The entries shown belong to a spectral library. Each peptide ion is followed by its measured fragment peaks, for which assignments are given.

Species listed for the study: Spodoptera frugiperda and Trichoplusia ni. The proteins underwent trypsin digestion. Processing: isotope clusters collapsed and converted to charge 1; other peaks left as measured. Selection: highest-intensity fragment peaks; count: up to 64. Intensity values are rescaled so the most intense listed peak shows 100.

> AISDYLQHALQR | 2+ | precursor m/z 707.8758
120.08: 2
129.10: 1
136.08: 8 immonium Y
157.13: 36 a2
173.89: 1
175.12: 9 y1
178.24: 5
183.11: 1 int IS-H2O
185.13: 16 b2
187.14: 7
201.12: 2 int IS
215.14: 1
219.15: 5
247.15: 2
249.16: 1
260.20: 2
272.16: 5 b3
279.10: 2 int DY
303.18: 8 y2
366.13: 9 int SDY
368.20: 1 y6-NH3++
369.18: 2 b4-H2O
387.19: 7 b4
416.26: 10 y3
419.88: 1
437.17: 3
479.21: 2 int ISDY
487.30: 21 y4
514.79: 7 y8++
522.26: 3 a5
550.25: 7 b5
572.30: 5 y9++
607.31: 2
624.36: 39 y5
624.47: 2
635.34: 2 a6
663.34: 2 b6
699.36: 4 precursor-NH3++
734.40: 2
735.40: 5 y6-NH3
752.41: 43 y6
865.50: 34 y7
889.46: 5
890.46: 5
928.46: 4 b8
1028.57: 25 y8
1143.59: 17 y9
1167.57: 5
1230.62: 100 y10
1324.09: 2
1414.75: 58 precursor
P(correct): 99%

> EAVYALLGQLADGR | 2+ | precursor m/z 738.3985
120.08: 7
129.10: 5
136.08: 12 immonium Y
157.97: 6
159.09: 7
173.95: 4
175.12: 8 y1
178.24: 23
183.15: 7
201.09: 22 b2
213.40: 6
232.14: 21 y2
263.14: 6
297.01: 5
300.16: 9 b3
420.73: 7
463.22: 5 b4
516.25: 7 b5-H2O
531.29: 7 y5
659.34: 6
716.37: 100 y7
829.45: 81 y8
942.54: 39 y9
1013.57: 57 y10
1176.64: 39 y11
P(correct): 99%

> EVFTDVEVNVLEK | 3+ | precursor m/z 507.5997
120.08: 58 immonium F
128.21: 3
129.10: 8 y1-H2O
130.09: 6 y1-NH3
146.87: 4
147.11: 28 y1
149.04: 4
156.92: 4
170.99: 4
183.11: 36
186.12: 6 int VN-CO
187.11: 9 int DV-CO
201.12: 44 a2
211.11: 5 b2-H2O
211.14: 4
214.12: 31 int VN
215.10: 4 int DV
221.13: 9 int FT-CO
229.12: 30 b2
231.11: 8 int FT-H2O
249.12: 10 int FT
258.15: 17 y2-H2O
276.16: 35 y2
301.06: 26
313.19: 10 int VNV
325.15: 6
327.21: 5 int NVL
344.15: 5 int DVE
346.14: 21 int FTD-H2O
358.17: 8 b3-H2O
364.15: 37 int FTD
376.18: 7
381.18: 4
382.22: 5
389.24: 47 y3
396.23: 6
419.03: 9
420.99: 6
424.22: 5
439.73: 18
441.22: 26
445.20: 5
456.24: 6
459.23: 7 b4-H2O
488.31: 29 y4
556.24: 19
566.56: 5
574.25: 28 b5-H2O
585.33: 7 y5-NH3
592.26: 45 b5
602.35: 100 y5
613.32: 7
691.33: 20 b6
701.42: 98 y6
711.45: 7
812.46: 16 y7-H2O
830.46: 74 y7
930.53: 8
P(correct): 99%